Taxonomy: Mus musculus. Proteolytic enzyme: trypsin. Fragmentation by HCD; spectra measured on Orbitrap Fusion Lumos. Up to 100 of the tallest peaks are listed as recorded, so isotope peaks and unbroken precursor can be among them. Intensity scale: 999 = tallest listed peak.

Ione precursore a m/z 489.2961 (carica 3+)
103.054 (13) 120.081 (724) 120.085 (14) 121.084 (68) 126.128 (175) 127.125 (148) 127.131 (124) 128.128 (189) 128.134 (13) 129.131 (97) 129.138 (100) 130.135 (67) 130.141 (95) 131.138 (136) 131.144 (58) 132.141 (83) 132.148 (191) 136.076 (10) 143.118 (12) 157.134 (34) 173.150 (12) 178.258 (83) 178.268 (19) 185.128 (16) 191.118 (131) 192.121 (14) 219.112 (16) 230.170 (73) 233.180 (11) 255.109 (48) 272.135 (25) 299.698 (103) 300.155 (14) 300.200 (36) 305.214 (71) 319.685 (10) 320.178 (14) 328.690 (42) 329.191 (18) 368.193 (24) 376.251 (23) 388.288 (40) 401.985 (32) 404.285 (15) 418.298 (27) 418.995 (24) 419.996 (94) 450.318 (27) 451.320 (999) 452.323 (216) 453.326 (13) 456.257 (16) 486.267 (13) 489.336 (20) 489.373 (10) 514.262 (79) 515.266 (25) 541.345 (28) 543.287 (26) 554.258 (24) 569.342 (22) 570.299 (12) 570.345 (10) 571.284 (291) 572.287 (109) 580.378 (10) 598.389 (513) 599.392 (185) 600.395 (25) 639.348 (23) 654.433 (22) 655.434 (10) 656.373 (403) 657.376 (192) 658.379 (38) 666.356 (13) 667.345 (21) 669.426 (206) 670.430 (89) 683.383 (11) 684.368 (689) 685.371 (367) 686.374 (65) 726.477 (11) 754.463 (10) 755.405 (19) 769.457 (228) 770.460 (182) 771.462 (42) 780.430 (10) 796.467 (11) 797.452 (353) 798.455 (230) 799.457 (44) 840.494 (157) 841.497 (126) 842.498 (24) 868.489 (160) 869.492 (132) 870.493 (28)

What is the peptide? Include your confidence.
DRLEGLLAFK[TMTpro] (secure, 99%)

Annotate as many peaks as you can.
y1 (451.32), y2 (598.39), y2²⁺ (299.70), y3 (669.43), b2 (272.14), b4 (514.26), b5 (571.28), b6 (684.37), b7 (797.45), b8 (868.49), y2-H2O (580.38), b2-NH3 (255.11), b3-NH3 (368.19), b5-NH3 (554.26), b6-H2O (666.36), b6-NH3 (667.35), b7-NH3 (780.43), a4 (486.27), a5 (543.29), a6 (656.37), a7 (769.46), a8 (840.49), int(LA-CO) (157.13), int(LA) (185.13), int(AF-CO) (191.12), int(AF) (219.11), int(LEG) (300.16), int(RLEG) (456.26), immonium F (120.08), tag ion (305.21), tag reporter (126.13), tag reporter (127.13), tag reporter (127.13), tag reporter (128.13), tag reporter (128.13), tag reporter (129.13), tag reporter (129.14), tag reporter (130.14), tag reporter (130.14), tag reporter (131.14), tag reporter (131.14), tag reporter (132.14), tag reporter (132.15), immonium F M+1 (121.08), int(AF-CO) M+1 (192.12), y2²⁺ M+1 (300.20), y1 M+1 (452.32), y1 M+2 (453.33), b4 M+1 (515.27), b5 M+1 (572.29), y2 M+1 (599.39), y2 M+2 (600.40), a6 M+1 (657.38), a6 M+2 (658.38), y3 M+1 (670.43), b6 M+1 (685.37), b6 M+2 (686.37), a7 M+1 (770.46), a7 M+2 (771.46), b7 M+1 (798.46), b7 M+2 (799.46), a8 M+1 (841.50), a8 M+2 (842.50), b8 M+1 (869.49), b8 M+2 (870.49)

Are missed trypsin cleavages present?
1 missed: after R2.

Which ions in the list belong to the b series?
b2, b4, b5, b6, b7 and b8.